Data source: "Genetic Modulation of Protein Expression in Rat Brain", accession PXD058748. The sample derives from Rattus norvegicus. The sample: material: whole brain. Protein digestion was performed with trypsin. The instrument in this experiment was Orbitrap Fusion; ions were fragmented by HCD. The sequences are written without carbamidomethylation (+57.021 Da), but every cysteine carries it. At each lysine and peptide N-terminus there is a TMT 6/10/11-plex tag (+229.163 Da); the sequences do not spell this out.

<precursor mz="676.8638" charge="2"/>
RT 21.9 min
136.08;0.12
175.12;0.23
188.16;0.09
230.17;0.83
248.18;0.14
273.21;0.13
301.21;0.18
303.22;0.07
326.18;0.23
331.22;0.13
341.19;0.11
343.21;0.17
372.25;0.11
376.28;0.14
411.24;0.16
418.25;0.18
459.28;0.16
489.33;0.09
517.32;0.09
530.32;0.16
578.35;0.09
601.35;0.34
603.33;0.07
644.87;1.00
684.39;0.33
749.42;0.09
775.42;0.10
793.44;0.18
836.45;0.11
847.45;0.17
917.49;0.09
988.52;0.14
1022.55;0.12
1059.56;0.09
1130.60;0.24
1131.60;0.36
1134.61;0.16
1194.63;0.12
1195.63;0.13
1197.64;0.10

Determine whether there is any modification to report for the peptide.
Yes, modified as follows: oxidation on M6.

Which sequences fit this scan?
- AASAAM[+15.9949]YVPAR 0.99

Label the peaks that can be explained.
175.12: y1 | 343.21: y3 | 301.21: b1 | 372.25: b2 | 459.28: b3 | 530.32: b4 | 601.35: b5 | 326.18: y3-NH3 | 917.49: y9-CH4SO | 988.52: y10-CH4SO | 684.39: b6-CH4SO | 847.45: b7-CH4SO | 273.21: a1 | 644.87: precursor-CH4SO++ | 136.08: Y immonium | 230.17: cleaved tag

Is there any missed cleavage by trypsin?
There are none.

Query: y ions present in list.
y1 and y3.

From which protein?
SH3 and multiple ankyrin repeat domains protein 1 (Shank1, Q9WV48), residues 1099 to 1109.

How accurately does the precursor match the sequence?
The computed m/z is 676.8633; the error is therefore +0.7 ppm.